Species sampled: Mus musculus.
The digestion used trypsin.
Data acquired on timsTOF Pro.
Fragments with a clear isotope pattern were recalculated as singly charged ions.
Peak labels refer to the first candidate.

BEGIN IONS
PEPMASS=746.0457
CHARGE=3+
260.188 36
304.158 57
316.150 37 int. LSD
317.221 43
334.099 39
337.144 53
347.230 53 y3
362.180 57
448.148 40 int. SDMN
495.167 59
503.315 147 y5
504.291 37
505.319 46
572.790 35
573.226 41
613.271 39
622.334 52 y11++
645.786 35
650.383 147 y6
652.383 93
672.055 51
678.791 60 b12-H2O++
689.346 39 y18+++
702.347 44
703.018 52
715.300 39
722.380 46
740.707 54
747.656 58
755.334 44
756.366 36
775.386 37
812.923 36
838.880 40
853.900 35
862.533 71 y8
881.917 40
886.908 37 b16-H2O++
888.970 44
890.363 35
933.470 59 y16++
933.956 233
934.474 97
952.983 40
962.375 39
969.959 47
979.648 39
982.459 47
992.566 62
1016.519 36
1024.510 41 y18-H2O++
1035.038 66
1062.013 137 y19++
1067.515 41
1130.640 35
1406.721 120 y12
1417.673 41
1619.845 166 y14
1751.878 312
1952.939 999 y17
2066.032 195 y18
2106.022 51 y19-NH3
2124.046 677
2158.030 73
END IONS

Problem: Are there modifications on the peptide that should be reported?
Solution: No modification to report.

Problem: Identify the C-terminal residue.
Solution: The residue is lysine (K).

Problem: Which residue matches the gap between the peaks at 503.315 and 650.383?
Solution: Peak-to-peak difference 147.068; matches phenylalanine (F), residue mass 147.068.

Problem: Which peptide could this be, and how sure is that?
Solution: {"LGLSDMNVYDHELVFGVSLK": "near certain"}